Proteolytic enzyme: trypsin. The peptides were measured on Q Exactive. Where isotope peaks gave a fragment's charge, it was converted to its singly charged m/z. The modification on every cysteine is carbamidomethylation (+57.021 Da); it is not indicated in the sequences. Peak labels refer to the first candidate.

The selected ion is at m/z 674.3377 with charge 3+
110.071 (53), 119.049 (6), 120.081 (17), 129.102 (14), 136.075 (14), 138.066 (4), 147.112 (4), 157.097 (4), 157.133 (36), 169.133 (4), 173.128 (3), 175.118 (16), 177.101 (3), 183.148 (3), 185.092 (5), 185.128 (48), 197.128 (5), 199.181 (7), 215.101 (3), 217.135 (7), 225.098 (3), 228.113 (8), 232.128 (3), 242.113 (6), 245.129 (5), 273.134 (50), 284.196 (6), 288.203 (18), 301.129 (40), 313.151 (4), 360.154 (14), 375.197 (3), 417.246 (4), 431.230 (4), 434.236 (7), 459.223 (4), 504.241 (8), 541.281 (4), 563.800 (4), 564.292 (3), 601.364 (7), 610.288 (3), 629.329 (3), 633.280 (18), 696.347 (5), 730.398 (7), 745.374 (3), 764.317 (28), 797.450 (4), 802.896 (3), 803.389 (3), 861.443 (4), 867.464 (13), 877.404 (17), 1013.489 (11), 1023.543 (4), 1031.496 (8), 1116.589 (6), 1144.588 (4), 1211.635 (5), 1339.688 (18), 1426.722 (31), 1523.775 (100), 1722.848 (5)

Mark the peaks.
- y1 +R, 175.118
- y3 +AE, 375.197
- y4 +E, 504.241
- y5 +E, 633.280
- y6 +M, 764.317
- y7 +L, 877.404
- b4, 541.281
- b9, 1031.496
- b10 +L, 1144.588
- b11(2+) +L, 629.329
- b9-18, 1013.489
- b10-18(2+), 563.800
- b10-17(2+), 564.292
- a10, 1116.589
- Imm-H, 110.071
- Imm-F, 120.081

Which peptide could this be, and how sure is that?
#1 KFQHQGFGTLLMEEAER (secure, 99%)

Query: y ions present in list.
y1, y3, y4, y5, y6 and y7.

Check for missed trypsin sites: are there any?
1 left uncut: after K1.